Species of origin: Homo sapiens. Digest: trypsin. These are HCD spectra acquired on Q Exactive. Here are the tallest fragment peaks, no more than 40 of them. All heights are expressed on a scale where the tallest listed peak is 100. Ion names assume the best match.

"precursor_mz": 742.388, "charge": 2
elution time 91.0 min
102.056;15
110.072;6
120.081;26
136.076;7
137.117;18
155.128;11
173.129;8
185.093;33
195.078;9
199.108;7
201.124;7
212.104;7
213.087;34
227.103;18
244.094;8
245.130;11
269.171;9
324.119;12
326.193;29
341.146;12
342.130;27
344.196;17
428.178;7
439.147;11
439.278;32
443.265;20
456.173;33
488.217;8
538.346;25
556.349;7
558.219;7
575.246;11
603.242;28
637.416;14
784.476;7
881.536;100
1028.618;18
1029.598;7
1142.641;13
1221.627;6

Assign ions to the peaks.
155.128: y(1) +K[Label:13C(6)15N(2)]
269.171: y(2) +N
326.193: y(3) +G
439.278: y(4) +L
538.346: y(5) +V
637.416: y(6) +V
784.476: y(7) +F
881.536: y(8) +P
1142.641: y(10) +NF
213.087: b(2) +DP
342.130: b(3) +E
456.173: b(4) +N
603.242: b(5) +F
137.117: y(1)-H2O
195.078: b(2)-H2O
324.119: b(3)-H2O
439.147: b(4)-NH3
185.093: a(2)
428.178: a(4)
575.246: a(5)
199.108: int(PE-CO)
227.103: int(PE)
244.094: int(EN)
245.130: int(FP)
341.146: int(PEN)
344.196: int(PFV)
443.265: int(PFVV)
488.217: int(PENF)
556.349: int(PFVVL)
102.056: Imm-E
120.081: Imm-F

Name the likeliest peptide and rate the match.
DPENFPFVVLGNK[Label:13C(6)15N(2)]
Estimated probability: 0.99
Could also be: n/a

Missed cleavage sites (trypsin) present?
Zero missed sites.

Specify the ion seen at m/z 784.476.
m/z 784.476 is labelled y(7), which refers to the last 7 residues (FVVLGNK), charge 1+.

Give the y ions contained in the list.
y1, y2, y3, y4, y5, y6, y7, y8 and y10.

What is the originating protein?
Ras-related protein Rab-7a (RAB7A, P51149), residues 114 to 126.